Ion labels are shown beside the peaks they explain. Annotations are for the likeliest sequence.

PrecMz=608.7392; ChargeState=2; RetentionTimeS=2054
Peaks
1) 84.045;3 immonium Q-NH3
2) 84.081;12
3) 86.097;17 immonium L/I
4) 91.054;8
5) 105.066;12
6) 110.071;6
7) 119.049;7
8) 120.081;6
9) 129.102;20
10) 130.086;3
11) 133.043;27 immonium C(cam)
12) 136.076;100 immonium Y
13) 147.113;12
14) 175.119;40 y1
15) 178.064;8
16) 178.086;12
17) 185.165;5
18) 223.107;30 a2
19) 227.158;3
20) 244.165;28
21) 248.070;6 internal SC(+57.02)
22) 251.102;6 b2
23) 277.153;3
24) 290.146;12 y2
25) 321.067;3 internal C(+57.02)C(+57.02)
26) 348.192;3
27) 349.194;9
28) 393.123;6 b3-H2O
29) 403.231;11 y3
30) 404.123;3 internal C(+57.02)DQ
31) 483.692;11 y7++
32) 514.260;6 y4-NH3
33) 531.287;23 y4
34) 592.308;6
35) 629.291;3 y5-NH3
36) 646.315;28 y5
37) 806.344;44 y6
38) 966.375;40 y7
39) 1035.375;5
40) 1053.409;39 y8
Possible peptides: {"YSC(+57.02)C(+57.02)DQIDR": "near certain"}
Modifications: carbamidomethylation on C3 and carbamidomethylation on C4
Share of listed intensity explained: 73%
Bond coverage: 8 of 8
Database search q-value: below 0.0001

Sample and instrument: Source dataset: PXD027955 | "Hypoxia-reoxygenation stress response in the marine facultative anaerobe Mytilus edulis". Origin (species): Mytilus edulis. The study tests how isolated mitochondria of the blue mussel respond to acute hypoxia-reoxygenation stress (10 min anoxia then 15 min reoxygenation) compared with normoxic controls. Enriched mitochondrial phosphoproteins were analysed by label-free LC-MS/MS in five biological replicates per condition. Experimental condition: material: digestive gland mitochondria; extract: phosphoprotein enrichment; treatment: hypoxia-reoxygenation (10 min anoxia, 15 min reoxygenation). Digest: trypsin. The mass spectrometer was Q Exactive.